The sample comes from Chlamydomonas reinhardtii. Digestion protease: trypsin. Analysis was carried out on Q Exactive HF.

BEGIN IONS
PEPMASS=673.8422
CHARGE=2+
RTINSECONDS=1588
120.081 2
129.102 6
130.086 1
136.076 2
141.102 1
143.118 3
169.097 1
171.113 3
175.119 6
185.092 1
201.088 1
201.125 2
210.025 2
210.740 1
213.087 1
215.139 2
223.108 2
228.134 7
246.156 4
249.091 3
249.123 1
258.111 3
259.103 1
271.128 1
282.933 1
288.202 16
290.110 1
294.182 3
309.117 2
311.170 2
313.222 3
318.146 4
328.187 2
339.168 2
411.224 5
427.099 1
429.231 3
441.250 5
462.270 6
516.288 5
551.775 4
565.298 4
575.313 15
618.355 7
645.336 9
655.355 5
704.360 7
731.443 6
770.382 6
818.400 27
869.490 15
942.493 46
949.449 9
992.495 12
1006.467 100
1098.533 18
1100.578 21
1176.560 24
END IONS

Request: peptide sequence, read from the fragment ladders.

Taking the precursor at m/z 673.8422 with its charge of 2+, we get a neutral mass of 1345.670 Da.

Start at 19.018 (water plus a proton) and follow the y series from the C-terminus:
y1 175.119: +156.101 = R
y2 246.156: +71.037 = A
y? 575.313: +329.157 = a gap (residues unknown)
y? 704.360: +129.047 = E
y? 818.400: +114.040 = N
y? 949.449: +131.049 = M
y? 1006.467: +57.018 = G
y? 1176.560: +170.093 = tentatively A + V, or G + L/I, order unknown
Delta (MH+ - last y): 170.12 = tentatively A + V, or G + L/I, order unknown

b ions, from the N-terminus, starting at a proton (1.007):
b2 171.113: +170.106 = tentatively A + V, or G + L/I, order unknown
b3 228.134: +57.021 = G

The complement of y 1006.467 lies 113.08 from b 228.134: L/I

What the steps support is [170.106 Da]GLGMNE[329.157 Da]AR; they leave the rest open. I and L are not distinguished.

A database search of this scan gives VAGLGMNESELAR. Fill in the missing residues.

VA weighs 170.106, for the gap of 170.106.
SEL weighs 329.159, for the gap of 329.157.
The whole peptide comes to 1345.666 Da, against 1345.670 measured.

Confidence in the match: 99%
Peak identities: 143.118 (a2), 171.113 (b2), 175.119 (y1), 228.134 (b3), 246.156 (y2), 575.313 (y5), 704.360 (y6), 818.400 (y7), 949.449 (y8), 1006.467 (y9), 1176.560 (y11)